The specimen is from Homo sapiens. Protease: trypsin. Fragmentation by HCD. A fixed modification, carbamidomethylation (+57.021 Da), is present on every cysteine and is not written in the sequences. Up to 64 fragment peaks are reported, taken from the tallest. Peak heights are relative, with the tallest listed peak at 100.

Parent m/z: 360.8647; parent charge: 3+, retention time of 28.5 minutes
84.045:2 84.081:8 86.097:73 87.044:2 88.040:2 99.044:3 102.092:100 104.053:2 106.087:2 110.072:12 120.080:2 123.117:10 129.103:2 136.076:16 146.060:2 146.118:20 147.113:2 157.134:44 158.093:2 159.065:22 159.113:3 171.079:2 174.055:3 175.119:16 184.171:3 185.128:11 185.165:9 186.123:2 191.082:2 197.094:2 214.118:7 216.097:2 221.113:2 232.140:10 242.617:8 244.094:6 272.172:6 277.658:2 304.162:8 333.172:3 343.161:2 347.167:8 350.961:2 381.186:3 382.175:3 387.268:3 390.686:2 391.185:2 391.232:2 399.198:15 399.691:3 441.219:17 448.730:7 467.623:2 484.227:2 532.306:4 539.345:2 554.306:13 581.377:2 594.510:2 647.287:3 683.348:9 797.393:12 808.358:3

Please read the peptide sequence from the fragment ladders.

The 3+ precursor at m/z 360.8647 corresponds to a neutral mass of 1079.572 Da.

y series, read from the C-terminus, beginning at water plus a proton (19.018):
y1 175.119: +156.101 = R
y2 304.162: +129.043 = E
y3 441.219: +137.057 = H
y4 554.306: +113.087 = L/I
y5 683.348: +129.042 = a gap consistent with E
y6 797.393: +114.045 = N
Going from the last y ion to the whole peptide (MH+): 283.19 = a gap that this step does not resolve

These steps get as far as <gap 283.19>N<gap 129.042>LHER, leaving the gaps open. L stands for leucine or isoleucine, which have the same mass.

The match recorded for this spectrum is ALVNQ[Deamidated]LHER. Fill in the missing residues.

283.19 = ALV (calculated 283.190)
129.042 = Q[Deamidated] (calculated 129.043)
Calculated mass 1079.572 Da; observed 1079.572 Da.

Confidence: high, 95%
Alternatives: ALVN[Deamidated]QLHER, very low, 5%
Annotation, taking the likeliest candidate: 84.05 (immonium E-H2O), 86.10 (immonium L/I), 110.07 (immonium H), 157.13 (a2), 158.09 (y1-NH3), 175.12 (y1), 185.13 (b2), 186.12 (int(VN-CO)), 214.12 (int(VN)), 216.10 (int(NQ[Deamidated]-CO)), 221.11 (y3^2), 244.09 (int(NQ[Deamidated])), 277.66 (y4^2), 304.16 (y2), 333.17 (y5-H2O^2), 343.16 (int(VNQ[Deamidated])), 390.69 (y6-NH3^2), 399.20 (y6^2), 441.22 (y3), 448.73 (y7^2), 554.31 (y4), 683.35 (y5), 797.39 (y6)